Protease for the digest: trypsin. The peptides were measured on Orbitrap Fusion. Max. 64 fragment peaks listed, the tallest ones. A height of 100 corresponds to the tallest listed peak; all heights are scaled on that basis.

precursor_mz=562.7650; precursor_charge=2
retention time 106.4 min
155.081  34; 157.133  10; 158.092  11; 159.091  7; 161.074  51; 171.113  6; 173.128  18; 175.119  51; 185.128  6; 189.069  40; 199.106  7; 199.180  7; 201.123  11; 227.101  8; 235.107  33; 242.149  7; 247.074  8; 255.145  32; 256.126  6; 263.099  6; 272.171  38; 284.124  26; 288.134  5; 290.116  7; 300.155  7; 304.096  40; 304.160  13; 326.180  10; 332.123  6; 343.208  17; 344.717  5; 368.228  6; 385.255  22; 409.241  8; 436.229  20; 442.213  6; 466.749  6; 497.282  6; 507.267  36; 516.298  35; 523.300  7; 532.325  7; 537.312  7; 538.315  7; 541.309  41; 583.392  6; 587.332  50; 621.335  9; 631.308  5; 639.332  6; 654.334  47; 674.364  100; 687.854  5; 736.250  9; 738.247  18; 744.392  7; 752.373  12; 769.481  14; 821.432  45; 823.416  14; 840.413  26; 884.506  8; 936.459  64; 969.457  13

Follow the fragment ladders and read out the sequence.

The precursor is at m/z 562.7650, its charge is 2+, and its neutral mass is 1123.515 Da.

y series, read from the C-terminus, starting from water plus a proton (19.018):
y1 175.119: +156.101 = R
y2 272.171: +97.052 = P
y3 385.255: +113.084 = L/I
y4 516.298: +131.043 = M
y5 587.332: +71.034 = A
y6 674.364: +87.032 = S
y7 821.432: +147.068 = F
y8 936.459: +115.027 = D
Remainder from the last y ion to MH+: 188.06 = maybe G + M, or S + T; order not shown

b ions: N-terminus first, starting mass one proton (1.007):
b2 189.069: +188.062 = maybe G + M, or S + T; order not shown
b3 304.096: +115.027 = D

Sequence with mass gaps: <188.062>DFSAMLPR. L = Leu or Ile.

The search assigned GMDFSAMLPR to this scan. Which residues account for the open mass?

GM accounts for the 188.062 gap (calc. 188.062).
Calculated mass 1123.515 Da; observed 1123.515 Da.

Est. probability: 0.99
Fragment annotation: 158.092 -> y1-NH3 | 161.074 -> a2 | 175.119 -> y1 | 189.069 -> b2 | 235.107 -> int(FS) | 247.074 -> int(MD) | 255.145 -> y2-NH3 | 272.171 -> y2 | 290.116 -> int(SAM) | 304.096 -> b3 | 368.228 -> y3-NH3 | 385.255 -> y3 | 516.298 -> y4 | 587.332 -> y5 | 674.364 -> y6 | 821.432 -> y7 | 936.459 -> y8
Probable second peptide in the scan: ADIAMAFLDR [z=2] - 300.155 -> b3 | 621.335 -> y5 | 752.373 -> y6 | 823.416 -> y7